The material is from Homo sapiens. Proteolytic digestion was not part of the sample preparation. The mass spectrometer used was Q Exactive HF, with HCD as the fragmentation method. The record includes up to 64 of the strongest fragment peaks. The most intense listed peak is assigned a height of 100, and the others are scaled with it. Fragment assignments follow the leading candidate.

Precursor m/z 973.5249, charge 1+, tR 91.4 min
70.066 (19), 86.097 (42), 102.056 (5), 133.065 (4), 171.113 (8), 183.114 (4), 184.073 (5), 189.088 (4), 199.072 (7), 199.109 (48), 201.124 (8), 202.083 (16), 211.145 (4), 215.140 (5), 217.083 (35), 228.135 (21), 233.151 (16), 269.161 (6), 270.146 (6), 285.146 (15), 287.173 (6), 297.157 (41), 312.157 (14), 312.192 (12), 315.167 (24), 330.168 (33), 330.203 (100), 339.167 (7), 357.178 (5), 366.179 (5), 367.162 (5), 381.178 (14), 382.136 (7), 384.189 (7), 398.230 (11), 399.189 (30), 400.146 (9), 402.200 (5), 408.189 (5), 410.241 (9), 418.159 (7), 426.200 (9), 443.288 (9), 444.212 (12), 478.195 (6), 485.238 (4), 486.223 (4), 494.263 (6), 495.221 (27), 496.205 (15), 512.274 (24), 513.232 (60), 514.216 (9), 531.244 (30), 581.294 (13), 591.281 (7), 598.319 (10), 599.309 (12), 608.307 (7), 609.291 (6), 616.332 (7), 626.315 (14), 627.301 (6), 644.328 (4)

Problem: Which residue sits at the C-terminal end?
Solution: Leucine or isoleucine, symbol L/I.

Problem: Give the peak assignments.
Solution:
m/z 233.151: y2 +TI
m/z 330.203: y3 +P
m/z 443.288: y4 +L
m/z 217.083: b2 +SE
m/z 330.168: b3 +I
m/z 444.212: b4 +N
m/z 531.244: b5 +S
m/z 644.328: b6 +L
m/z 215.140: y2-H2O
m/z 312.192: y3-H2O
m/z 426.200: b4-H2O
m/z 513.232: b5-H2O
m/z 514.216: b5-NH3
m/z 626.315: b6-H2O
m/z 627.301: b6-NH3
m/z 189.088: a2
m/z 616.332: a6
m/z 171.113: int(PT-CO)
m/z 183.114: int(SL-H2O)
m/z 184.073: int(NS-H2O)
m/z 199.109: int(PT)
m/z 201.124: int(SL)
m/z 202.083: int(NS)
m/z 211.145: int(LP)
m/z 228.135: int(IN)
m/z 297.157: int(INS-H2O)
m/z 315.167: int(INS)
m/z 339.167: int(EIN-H2O)
m/z 357.178: int(EIN)
m/z 70.066: imm P
m/z 86.097: imm L/I
m/z 102.056: imm E

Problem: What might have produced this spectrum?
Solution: SEINSLPTI
Chance of being right: 0.99

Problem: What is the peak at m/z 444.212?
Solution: At m/z 444.212: b4, corresponding to the first 4 residues (SEIN), charge 1+.

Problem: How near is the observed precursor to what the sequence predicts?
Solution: m/z (calc) = 973.5201; error = +5.0 ppm.

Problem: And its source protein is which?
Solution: Nucleolar protein 10 (NOL10, Q9BSC4), residues 225 to 233.